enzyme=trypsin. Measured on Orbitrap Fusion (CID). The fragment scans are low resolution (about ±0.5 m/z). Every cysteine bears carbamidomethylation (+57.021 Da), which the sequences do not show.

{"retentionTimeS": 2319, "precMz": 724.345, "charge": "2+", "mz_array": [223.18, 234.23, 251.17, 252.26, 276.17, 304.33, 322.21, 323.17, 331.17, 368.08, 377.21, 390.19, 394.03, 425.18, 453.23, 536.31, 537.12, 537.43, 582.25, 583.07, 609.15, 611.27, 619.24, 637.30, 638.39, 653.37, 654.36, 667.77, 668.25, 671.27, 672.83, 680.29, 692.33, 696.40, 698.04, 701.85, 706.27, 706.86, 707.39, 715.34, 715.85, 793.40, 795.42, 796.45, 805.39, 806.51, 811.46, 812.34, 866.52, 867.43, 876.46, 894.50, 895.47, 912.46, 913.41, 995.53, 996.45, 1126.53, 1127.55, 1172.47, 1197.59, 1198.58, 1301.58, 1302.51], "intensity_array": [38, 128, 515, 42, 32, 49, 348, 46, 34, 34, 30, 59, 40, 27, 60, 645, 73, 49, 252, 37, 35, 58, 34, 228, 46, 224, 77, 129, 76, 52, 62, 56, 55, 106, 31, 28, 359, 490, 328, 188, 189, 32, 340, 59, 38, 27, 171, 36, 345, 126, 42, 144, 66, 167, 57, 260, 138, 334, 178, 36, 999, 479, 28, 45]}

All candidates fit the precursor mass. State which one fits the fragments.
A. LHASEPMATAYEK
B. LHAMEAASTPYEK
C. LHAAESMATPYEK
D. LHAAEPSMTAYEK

(B)

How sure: confident, 99%
Peak assignments: 223.18 is a2+, 251.17 is b2+, 276.17 is y2+, 304.33 is b3-H2O+, 322.21 is b3+, 453.23 is b4+, 536.31 is y4+, 537.12 is y4+ 13C, 582.25 is b5+, 583.07 is b5+ 13C, 619.24 is y5-H2O+, 637.30 is y5+, 638.39 is y5+ 13C, 653.37 is b6+, 654.36 is b6+ 13C, 667.77 is y12++, 696.40 is a7+, 706.27 is b7-H2O+, 715.34 is precursor-H2O++, 793.40 is b8-H2O+, 795.42 is y7+, 796.45 is y7+ 13C, 811.46 is b8+, 812.34 is b8+ 13C, 866.52 is y8+, 867.43 is y8+ 13C, 894.50 is b9-H2O+, 912.46 is b9+, 913.41 is b9+ 13C, 995.53 is y9+, 996.45 is y9+ 13C, 1126.53 is y10+, 1127.55 is y10+ 13C, 1172.47 is b11+, 1197.59 is y11+, 1198.58 is y11+ 13C, 1301.58 is b12+